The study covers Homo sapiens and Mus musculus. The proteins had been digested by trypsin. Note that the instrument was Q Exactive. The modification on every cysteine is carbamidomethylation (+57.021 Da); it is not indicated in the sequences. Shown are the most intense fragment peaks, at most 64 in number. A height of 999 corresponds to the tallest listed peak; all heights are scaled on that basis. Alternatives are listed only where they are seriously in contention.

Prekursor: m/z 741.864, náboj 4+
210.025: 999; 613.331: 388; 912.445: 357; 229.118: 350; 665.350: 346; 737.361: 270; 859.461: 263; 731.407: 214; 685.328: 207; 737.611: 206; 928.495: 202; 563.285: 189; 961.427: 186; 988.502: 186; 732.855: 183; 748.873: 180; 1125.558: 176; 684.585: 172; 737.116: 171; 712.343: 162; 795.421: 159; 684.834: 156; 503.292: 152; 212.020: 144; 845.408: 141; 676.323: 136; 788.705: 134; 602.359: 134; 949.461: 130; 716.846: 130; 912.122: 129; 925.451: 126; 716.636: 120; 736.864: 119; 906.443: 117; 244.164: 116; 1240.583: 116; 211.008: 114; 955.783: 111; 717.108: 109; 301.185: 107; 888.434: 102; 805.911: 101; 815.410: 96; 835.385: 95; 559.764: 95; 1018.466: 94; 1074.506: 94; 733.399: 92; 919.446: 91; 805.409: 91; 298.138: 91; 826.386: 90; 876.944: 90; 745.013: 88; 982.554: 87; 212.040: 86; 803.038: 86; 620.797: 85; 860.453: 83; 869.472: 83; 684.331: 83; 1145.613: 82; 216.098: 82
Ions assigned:
244.164  y2 +PK
613.331  y6
869.472  y8 +QK
982.554  y9 +L
1145.613  y10 +Y
795.421  y13++ +LEW[Oxidation]
876.944  y14++ +Y
826.386  b8
665.350  y11-H2O++
737.361  precursor-H2O++++
737.611  precursor-NH3++++
Assignment: SSQSIVHSNGNTYLEW[Oxidation]YLQKPGQSPK
Conf.: outside chance
Other candidates: n/a
Measured neutral mass: 2963.427 Da